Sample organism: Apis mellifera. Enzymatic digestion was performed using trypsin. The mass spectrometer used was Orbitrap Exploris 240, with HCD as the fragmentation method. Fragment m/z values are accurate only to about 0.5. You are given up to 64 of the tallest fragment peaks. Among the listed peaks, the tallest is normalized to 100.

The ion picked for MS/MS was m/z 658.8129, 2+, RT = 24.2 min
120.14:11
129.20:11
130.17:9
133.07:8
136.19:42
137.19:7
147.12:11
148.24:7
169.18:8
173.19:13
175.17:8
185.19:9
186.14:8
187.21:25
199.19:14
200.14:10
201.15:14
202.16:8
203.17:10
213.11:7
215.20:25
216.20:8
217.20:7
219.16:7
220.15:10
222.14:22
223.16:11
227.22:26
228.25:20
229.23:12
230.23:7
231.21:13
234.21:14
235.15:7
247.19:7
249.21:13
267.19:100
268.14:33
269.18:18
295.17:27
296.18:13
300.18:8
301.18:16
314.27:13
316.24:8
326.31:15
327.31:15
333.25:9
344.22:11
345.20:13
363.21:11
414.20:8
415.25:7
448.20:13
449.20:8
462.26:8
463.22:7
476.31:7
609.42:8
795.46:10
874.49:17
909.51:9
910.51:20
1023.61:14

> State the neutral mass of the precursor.
Using (m/z − 1.00728) × 2, the mass is 1315.611 Da.

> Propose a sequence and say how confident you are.
1. MYIDGQFVESK 99%

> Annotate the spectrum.
120.14 F immonium
129.20 y1-H2O
136.19 Y immonium
147.12 y1
234.21 y2
267.19 a2
295.17 b2
345.20 y3-H2O
363.21 y3
462.26 y4
609.42 y5
909.51 y8

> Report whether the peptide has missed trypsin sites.
No missed cleavages.

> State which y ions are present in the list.
y1, y2, y3, y4, y5 and y8.